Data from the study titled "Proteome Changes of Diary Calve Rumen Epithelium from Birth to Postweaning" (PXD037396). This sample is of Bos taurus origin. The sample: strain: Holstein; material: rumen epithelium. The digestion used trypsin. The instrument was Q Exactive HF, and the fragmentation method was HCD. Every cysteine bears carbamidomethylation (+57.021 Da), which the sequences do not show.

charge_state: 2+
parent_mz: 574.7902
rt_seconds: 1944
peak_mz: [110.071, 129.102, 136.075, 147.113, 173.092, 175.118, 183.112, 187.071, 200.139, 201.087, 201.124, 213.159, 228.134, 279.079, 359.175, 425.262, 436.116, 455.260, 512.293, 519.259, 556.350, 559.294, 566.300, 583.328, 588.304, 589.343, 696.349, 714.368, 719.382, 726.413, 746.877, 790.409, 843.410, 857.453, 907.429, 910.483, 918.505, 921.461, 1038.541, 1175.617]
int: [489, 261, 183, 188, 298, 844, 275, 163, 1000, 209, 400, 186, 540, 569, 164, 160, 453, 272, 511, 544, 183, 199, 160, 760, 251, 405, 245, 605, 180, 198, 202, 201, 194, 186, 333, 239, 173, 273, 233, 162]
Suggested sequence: NLMASLPGM(ox)AK
P(correct): 0.98
Modified residues: oxidation on M9
Formula: C48H85N13O15S2
Monoisotopic mass: 1147.5730 Da
Precursor neutral mass: 1147.566 Da
Order not shown by the fragments: N1-L2, S5-L6, P7-A10
Fragment matches:
y1 +K: 147.11
y5: 519.26
y7 +SL: 719.38
y8 +A: 790.41
y9 +M: 921.46
b2 +NL: 228.13
b3 +M: 359.18
y1-H2O: 129.10
y2-NH3: 201.12
y5-CH4SO: 455.26
y8-CH4SO: 726.41
y9-CH4SO: 857.45
a2: 200.14